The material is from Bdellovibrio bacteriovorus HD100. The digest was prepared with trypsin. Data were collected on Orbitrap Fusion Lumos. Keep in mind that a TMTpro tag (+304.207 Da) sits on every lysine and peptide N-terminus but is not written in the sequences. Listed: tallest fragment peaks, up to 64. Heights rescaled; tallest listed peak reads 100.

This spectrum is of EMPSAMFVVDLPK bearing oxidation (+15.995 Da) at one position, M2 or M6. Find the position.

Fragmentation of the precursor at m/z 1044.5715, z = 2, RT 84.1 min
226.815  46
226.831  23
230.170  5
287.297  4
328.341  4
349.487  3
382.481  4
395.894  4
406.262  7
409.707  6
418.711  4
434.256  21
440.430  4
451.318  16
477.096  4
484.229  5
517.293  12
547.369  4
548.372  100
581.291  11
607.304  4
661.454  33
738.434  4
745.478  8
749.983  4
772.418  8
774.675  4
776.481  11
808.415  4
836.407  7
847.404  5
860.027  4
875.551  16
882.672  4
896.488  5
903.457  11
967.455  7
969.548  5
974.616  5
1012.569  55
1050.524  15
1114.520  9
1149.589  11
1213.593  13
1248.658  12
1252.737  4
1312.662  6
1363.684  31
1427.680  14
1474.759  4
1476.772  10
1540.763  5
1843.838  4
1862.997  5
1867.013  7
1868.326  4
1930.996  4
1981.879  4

The modified site is M2, giving EM[Oxidation]PSAMFVVDLPK. b2 at 581.291, b5 at 836.407 and y8 at 1252.737 can be explained by M2 but not by M6.

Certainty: 0.99
Assigned peaks: 406.262 a1; 434.256 b1; 451.318 y1; 517.293 b2-CH4SO; 548.372 y2; 581.291 b2; 661.454 y3; 772.418 b5-CH4SO; 776.481 y4; 808.415 a5; 836.407 b5; 875.551 y5; 903.457 b6-CH4SO; 967.455 b6; 974.616 y6; 1012.569 precursor-CH4SO++; 1050.524 b7-CH4SO; 1114.520 b7; 1149.589 b8-CH4SO; 1213.593 b8; 1248.658 b9-CH4SO; 1252.737 y8; 1312.662 b9; 1363.684 b10-CH4SO; 1427.680 b10; 1476.772 b11-CH4SO; 1540.763 b11